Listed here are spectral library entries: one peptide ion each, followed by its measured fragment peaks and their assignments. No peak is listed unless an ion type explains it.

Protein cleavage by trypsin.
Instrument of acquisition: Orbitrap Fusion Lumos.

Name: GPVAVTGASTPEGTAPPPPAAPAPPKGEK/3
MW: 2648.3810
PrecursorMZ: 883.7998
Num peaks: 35
127.086 53 a2
141.102 35 internal-AP-CO
155.081 115 b2
167.117 38 internal-PP-CO
169.097 49 internal-AP
195.113 61 internal-PP
199.107 28 internal-TP
226.155 65 a3
227.102 54 internal-PE
240.134 46 internal-PAA
254.150 103 b3
268.166 25 internal-PVA
284.125 53 internal-PEG
297.193 67 a4
323.208 71 internal-PPK
325.189 132 b4
333.176 48 y3
337.186 52 internal-PPAA
385.172 34 internal-TPEG
396.260 83 a5
408.224 44 internal-PAAPA
424.253 73 b5
456.210 34 internal-PEGTA
505.278 39 internal-PPAAPA
525.300 36 b6
558.323 39 y5
653.363 30 b8
655.375 363 y6
823.462 315 y8
894.506 58 y9
965.540 30 y10
1062.587 231 y11
1159.644 999 y12
1256.704 185 y13
1353.747 943 y14
Confidence: 99%

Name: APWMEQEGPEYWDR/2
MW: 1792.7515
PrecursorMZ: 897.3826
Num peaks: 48
141.102 357 a2
159.091 584 immonium W
169.097 283 b2
175.119 369 y1
227.102 35 internal-PE
240.098 32 internal-EQ-H2O
256.144 220 internal-PW-CO
258.107 31 internal-EQ
261.089 32 internal-ME
273.118 22 y2-NH3
284.140 453 internal-PW
318.126 53 internal-WM
337.165 31 b3-H2O
355.176 430 b3
389.148 33 internal-MEQ
390.165 27 internal-PEY
415.179 138 internal-PWM
447.171 51 internal-WME
458.222 47 a4
459.194 43 y3-NH3
476.225 142 y3
486.216 104 b4
544.222 112 internal-PWME
575.227 27 internal-WMEQ
587.266 31 a5
615.257 72 b5
639.288 270 y4
672.279 42 internal-PWMEQ
743.316 45 b6
768.327 23 y5
801.328 40 internal-PWMEQE
865.383 269 y6
872.358 47 b7
904.397 28 y7-H2O
905.379 73 y7-NH3
922.403 999 y7
1033.433 108 y8-H2O
1051.445 490 y8
1161.494 59 y9-H2O
1162.478 220 y9-NH3
1179.504 484 y9
1290.530 168 y10-H2O
1308.545 664 y10
1422.566 49 y11-NH3
1439.588 701 y11
1607.642 37 y12-H2O
1625.667 328 y12
1722.717 119 y13
Confidence: 99%

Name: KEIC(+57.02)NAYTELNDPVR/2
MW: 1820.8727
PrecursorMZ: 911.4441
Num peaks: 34
101.107 26 a1
133.043 26 immonium C(cam)
136.076 11 immonium Y
169.133 13 internal-PV-CO
175.119 119 y1
197.129 17 internal-PV
230.148 16 a2
240.133 140 b2-H2O
241.117 28 b2-NH3
258.144 53 b2
274.122 43 internal-IC(+57.02)
275.080 39 internal-C(+57.02)N
343.234 23 a3
346.117 47 internal-C(+57.02)NA
353.215 164 b3-H2O
371.239 999 y3
486.269 21 y4
531.259 26 b4
600.305 50 y5
628.280 32 b5-NH3
645.304 15 b5
699.321 27 b6-NH3
713.395 124 y6
716.342 44 b6
842.438 93 y7
879.392 27 b7
943.484 273 y8
1106.543 384 y9
1109.510 18 b9
1177.585 238 y10
1291.619 223 y11
1434.642 23 b12-NH3
1451.654 351 b12
1564.734 53 y13
Confidence: 99%